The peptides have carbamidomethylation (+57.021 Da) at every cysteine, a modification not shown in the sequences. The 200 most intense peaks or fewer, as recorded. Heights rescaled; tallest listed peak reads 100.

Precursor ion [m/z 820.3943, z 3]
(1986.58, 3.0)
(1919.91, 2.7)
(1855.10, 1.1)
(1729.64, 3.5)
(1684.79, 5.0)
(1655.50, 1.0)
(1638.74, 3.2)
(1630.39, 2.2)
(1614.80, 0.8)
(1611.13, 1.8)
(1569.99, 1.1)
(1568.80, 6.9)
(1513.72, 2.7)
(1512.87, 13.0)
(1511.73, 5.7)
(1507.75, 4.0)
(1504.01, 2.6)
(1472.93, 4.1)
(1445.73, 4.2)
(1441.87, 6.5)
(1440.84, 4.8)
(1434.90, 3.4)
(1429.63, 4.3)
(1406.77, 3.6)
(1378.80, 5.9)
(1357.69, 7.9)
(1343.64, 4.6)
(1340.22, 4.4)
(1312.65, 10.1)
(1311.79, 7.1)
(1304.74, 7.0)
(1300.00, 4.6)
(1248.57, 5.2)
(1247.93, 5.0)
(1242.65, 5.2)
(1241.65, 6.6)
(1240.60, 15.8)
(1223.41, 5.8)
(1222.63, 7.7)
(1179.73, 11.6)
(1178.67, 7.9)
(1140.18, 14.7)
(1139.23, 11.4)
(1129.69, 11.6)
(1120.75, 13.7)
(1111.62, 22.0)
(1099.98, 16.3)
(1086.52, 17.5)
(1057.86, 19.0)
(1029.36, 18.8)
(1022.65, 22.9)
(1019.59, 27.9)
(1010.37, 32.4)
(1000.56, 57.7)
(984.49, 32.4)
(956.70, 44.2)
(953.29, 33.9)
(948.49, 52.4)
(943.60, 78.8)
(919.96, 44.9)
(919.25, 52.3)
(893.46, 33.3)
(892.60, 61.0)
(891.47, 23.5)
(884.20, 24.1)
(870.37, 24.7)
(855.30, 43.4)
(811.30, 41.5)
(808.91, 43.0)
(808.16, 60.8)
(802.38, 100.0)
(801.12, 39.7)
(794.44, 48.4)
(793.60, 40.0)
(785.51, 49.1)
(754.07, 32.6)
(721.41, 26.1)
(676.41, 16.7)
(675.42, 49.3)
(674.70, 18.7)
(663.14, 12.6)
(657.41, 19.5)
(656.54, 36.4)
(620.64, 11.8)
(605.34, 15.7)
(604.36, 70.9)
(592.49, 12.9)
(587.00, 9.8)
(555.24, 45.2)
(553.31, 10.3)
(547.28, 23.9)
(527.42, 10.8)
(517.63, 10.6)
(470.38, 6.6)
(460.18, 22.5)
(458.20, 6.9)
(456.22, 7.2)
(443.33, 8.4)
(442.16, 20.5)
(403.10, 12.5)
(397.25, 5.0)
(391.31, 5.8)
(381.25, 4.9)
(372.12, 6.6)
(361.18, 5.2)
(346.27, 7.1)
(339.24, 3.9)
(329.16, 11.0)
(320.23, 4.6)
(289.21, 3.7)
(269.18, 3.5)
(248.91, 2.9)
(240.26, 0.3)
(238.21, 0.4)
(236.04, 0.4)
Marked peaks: 289.21 -> y3 | 346.27 -> y4 | 460.18 -> y6 | 547.28 -> y7 | 604.36 -> y8 | 675.42 -> y9 | 891.47 -> y11 | 948.49 -> y12 | 1019.59 -> y13 | 674.70 -> y16(2+) | 953.29 -> y21(2+) | 555.24 -> b5 | 1111.62 -> b10 | 1240.60 -> b11 | 1311.79 -> b12 | 1440.84 -> b13 | 1511.73 -> b14 | 1568.80 -> b15 | 1000.56 -> b20(2+) | 1029.36 -> b21(2+) | 1057.86 -> b22(2+) | 1222.63 -> b11-18 | 884.20 -> b17-18(2+) | 527.42 -> a5 | 442.16 -> b4 or y6-18 | 656.54 -> b6 or b12(2+) | 605.34 -> y8 iso1 | 676.41 -> y9 iso1 | 1241.65 -> b11 iso1 | 1569.99 -> b15 iso1
Best hit: AEQLITDVLQEAEAGN[+0.9840]TAGSGGGGGR, 95%
PTMs: deamidation on N16 | Molecular formula: C99H163N31O42 | Calculated monoisotopic mass: 2458.1572 Da | Bonds covered: 14 of 25 | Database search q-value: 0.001 | Order not shown by the fragments: A1-I5, T6-Q10, N16-T17, G24-R26

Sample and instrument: Organism of origin: Arabidopsis thaliana. Proteolysis was carried out with trypsin. Instrument: LTQ Orbitrap Velos. Fragments were measured at unit resolution, so match them within 0.5 m/z.